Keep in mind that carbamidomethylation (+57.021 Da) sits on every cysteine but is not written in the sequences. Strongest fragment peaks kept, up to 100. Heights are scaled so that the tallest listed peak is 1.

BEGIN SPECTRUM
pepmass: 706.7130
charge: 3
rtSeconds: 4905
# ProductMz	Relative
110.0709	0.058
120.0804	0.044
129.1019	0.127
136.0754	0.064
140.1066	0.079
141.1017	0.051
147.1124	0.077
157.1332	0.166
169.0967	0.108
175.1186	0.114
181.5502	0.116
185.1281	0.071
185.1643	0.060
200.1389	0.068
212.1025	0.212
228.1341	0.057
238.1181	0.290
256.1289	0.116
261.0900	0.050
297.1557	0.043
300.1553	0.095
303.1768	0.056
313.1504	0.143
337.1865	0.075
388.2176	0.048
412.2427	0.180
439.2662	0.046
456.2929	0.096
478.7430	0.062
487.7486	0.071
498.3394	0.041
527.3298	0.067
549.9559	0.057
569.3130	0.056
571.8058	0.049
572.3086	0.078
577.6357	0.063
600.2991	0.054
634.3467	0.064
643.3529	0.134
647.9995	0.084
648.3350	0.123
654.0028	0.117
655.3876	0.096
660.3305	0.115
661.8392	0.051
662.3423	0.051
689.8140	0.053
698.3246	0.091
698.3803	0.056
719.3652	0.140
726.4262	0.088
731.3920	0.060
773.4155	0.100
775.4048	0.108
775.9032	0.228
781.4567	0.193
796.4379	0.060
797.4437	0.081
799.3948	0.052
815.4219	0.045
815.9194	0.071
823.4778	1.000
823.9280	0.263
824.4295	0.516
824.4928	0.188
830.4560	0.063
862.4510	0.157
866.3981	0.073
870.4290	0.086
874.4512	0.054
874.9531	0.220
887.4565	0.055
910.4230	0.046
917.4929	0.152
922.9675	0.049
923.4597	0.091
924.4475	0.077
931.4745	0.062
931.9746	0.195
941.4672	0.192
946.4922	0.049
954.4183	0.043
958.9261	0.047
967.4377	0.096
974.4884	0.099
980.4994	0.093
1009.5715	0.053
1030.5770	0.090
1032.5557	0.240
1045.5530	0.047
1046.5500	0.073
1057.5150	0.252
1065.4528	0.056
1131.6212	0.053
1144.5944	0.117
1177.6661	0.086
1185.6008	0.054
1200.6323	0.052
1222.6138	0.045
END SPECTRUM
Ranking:
#1 DQTK(prop)AQAAAPASVPAQAPK(prop)R [medium]
Neutral mass: 2117.117 Da
Assignments:
ion	m/z
y7	823.4778
b9	941.4672
y7++	412.2427
b13++	648.3350
b4-H2O++	256.1289
y1	175.1186
y3	456.2929
y5	655.3876
b9-H2O	923.4597
y6	726.4262
b8	870.4290
y11	1177.6661
b9-NH3	924.4475
y4	527.3298
b5	600.2991
y9	1009.5715
b7	799.3948
y3-NH3	439.2662
int(PAQ)	297.1557

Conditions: Organisms in this study: Escherichia coli and Homo sapiens. Conditions of this sample: strain: A549; material: cells; treatment: no fixation; dose: 1 mM labeling reagent; time: 30 min labeling; medium: Ham's F-12K with 10% FBS. The peptides result from digestion with trypsin. Acquisition: HCD on Orbitrap Eclipse.